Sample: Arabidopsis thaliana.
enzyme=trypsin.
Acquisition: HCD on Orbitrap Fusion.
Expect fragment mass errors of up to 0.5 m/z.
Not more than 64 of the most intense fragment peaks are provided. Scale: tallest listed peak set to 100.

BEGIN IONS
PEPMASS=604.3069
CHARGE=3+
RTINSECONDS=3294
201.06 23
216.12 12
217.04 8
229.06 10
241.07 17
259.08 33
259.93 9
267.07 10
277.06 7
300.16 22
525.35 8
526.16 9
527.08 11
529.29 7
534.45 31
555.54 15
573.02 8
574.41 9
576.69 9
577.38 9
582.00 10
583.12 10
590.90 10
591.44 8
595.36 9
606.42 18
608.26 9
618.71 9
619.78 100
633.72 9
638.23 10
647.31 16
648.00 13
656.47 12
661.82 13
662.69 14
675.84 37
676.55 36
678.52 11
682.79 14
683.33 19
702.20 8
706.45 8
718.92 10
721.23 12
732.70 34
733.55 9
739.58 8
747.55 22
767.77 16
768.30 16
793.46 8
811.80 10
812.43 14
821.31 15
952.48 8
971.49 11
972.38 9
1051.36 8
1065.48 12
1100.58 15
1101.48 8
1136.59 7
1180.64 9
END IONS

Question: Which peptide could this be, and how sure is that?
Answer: AVEVSKEIDEHLLAEE (confidence 99%)

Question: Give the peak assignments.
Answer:
ion	m/z
y(2)-H2O	259.08
y(2)	277.06
b(3)	300.16
y(9)^2	534.45
b(15)^3	555.54
y(5)	574.41
b(11)^2	619.78
b(12)^2	675.84
b(13)^2	732.70
b(14)^2	767.77
y(14)^2	821.31
b(9)	971.49
b(10)	1100.58
b(10)+i	1101.48

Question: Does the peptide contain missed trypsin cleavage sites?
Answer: Uncut after K6; total 1.

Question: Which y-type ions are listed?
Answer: y2, y5, y9 and y14.